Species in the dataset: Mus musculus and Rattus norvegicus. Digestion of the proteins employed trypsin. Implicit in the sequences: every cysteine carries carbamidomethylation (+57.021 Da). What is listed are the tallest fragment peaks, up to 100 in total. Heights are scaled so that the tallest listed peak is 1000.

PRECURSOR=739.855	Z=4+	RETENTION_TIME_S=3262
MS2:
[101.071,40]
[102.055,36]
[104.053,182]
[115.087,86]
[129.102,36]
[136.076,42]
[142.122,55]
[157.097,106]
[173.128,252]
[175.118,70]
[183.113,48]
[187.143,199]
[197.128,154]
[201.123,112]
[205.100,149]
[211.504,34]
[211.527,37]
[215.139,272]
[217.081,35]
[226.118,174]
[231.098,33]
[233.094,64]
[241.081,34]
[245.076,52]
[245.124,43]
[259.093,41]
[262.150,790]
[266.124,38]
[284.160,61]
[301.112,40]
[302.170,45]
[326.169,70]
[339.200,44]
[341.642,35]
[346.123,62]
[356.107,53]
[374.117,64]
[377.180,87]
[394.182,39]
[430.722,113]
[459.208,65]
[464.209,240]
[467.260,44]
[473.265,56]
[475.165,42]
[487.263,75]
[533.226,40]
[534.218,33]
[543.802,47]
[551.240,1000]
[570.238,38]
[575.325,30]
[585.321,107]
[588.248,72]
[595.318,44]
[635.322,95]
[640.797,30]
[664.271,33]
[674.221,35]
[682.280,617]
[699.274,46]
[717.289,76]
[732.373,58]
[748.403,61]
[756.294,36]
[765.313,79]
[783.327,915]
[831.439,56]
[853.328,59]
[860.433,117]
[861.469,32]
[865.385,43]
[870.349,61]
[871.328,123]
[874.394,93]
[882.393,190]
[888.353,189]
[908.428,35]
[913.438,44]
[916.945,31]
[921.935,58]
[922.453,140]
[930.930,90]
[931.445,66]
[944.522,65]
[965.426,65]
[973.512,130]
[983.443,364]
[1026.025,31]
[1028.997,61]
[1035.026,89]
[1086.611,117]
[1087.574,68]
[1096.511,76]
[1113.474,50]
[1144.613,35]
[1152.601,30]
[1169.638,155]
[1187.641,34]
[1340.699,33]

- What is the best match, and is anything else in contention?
    LTEDEEGNPQLQQHQLITVTMSSDSR	high

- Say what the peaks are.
  551.240 is y5, 783.327 is y7, 262.150 is y2, 682.280 is y6, 983.443 is y9, 215.139 is b2, 173.128 is internal-TV-28, 464.209 is y4, 187.143 is a2, 882.393 is y8, 888.353 is b8, 104.053 is M immonium, 226.118 is internal-PQ, 197.128 is b2-18, 205.100 is internal-TM-28, 871.328 is b8-17, 201.123 is internal-TV, 874.394 is b15^2, 930.930 is b16^2, 1035.026 is y18^2, 377.180 is y3, 765.313 is y7-18, 717.289 is b6, 588.248 is b5, 326.169 is b3-18, 175.118 is y1, 931.445 is b16^2 isotope, 459.208 is b4, 965.426 is y9-18, 374.117 is internal-EDE, 233.094 is internal-TM, 346.123 is internal-TED, 284.160 is internal-TVT-18, 1028.997 is b18-18^2, 870.349 is b8-18, 732.373 is internal-PQLQQH, 921.935 is b16-18^2, 356.107 is internal-EDE-18, 245.076 is internal-ED, 1113.474 is b10, 183.113 is internal-TV-18, 699.274 is b6-18, 302.170 is internal-TVT, 595.318 is internal-PQLQQ, 339.200 is internal-PQL, 467.260 is internal-PQLQ, 245.124 is y2-17, 475.165 is internal-TEDE, 259.093 is internal-EE, 101.071 is Q immonium, 533.226 is y5-18, 301.112 is internal-EGN, 394.182 is internal-QQH, 570.238 is b5-18, 266.124 is internal-QH, 756.294 is b7-18, 102.055 is E immonium, 341.642 is y6^2, 217.081 is internal-ED-28, 241.081 is internal-EE-18, 664.271 is y6-18, 534.218 is y5-17, 231.098 is internal-TE, 1026.025 is y18-18^2

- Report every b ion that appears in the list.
  b2, b4, b5, b6, b8, b10, b15 and b16.

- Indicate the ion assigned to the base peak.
  Ion: y5. m/z: 551.240. Corresponds to the last 5 residues (SSDSR), charge 1+.